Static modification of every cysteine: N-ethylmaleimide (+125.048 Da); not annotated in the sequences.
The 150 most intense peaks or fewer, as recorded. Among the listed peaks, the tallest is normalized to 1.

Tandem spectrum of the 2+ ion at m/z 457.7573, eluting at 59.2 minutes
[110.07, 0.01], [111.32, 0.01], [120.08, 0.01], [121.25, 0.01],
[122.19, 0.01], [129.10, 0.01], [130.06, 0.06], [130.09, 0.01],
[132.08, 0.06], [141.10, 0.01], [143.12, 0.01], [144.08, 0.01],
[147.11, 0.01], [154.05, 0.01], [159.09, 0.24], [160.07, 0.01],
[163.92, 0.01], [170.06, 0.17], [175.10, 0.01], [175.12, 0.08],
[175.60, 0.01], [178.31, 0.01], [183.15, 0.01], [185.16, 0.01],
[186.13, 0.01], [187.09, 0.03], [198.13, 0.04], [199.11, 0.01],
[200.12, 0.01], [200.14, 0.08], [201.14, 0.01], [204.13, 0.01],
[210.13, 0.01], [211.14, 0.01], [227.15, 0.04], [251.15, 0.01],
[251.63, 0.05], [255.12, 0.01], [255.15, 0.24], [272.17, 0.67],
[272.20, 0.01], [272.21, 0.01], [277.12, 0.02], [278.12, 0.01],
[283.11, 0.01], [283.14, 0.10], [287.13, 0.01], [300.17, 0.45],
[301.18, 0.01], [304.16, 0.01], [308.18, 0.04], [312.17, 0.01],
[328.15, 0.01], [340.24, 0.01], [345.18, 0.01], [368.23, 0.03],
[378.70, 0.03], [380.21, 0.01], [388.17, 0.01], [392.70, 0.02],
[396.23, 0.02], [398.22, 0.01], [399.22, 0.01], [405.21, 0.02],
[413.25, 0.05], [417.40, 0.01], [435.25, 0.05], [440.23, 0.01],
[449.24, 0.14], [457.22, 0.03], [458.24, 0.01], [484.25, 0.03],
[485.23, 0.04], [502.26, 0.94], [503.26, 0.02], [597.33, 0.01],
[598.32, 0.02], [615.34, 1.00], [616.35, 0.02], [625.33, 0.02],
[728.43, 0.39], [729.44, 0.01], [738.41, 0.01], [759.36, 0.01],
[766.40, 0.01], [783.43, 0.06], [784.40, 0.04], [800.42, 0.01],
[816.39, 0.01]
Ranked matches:
1. WLLPTER	99%
PTMs: none
Elemental formula: C43H67N11O11
Calculated monoisotopic mass: 913.5022 Da
Explained intensity: 74%
Bonds covered: 6 of 6
Observed mass: 913.500 Da
Stretches of unproven order: none
Explained peaks:
m/z 159.09: Imm-W
m/z 175.12: y1
m/z 183.15: internal LP-28
m/z 199.11: internal PT
m/z 211.14: internal LP
m/z 251.63: y4(2+)
m/z 272.17: a2
m/z 287.13: y2-17
m/z 300.17: b2
m/z 301.18: b2+i
m/z 304.16: y2
m/z 308.18: y5(2+)
m/z 328.15: internal PTE
m/z 405.21: y3
m/z 413.25: b3
m/z 449.24: precursor-17(2+)
m/z 484.25: y4-18
m/z 485.23: y4-17
m/z 502.26: y4
m/z 503.26: y4+i
m/z 597.33: y5-18
m/z 598.32: y5-17
m/z 615.34: y5
m/z 616.35: y5+i
m/z 728.43: y6
m/z 729.44: y6+i

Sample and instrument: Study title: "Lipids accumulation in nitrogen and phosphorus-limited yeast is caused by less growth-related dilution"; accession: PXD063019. Organisms in this study: Yarrowia lipolytica and Rhodotorula toruloides. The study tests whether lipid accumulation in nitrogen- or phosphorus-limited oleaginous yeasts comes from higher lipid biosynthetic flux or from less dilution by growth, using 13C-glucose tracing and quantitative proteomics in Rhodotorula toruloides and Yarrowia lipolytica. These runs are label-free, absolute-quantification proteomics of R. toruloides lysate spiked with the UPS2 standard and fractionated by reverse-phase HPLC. Sample details: strain: IFO0880; material: cells; method: label-free data-dependent acquisition, Orbitrap Fusion Lumos. Enzymatic digestion was performed using trypsin. Precursors were fragmented using HCD.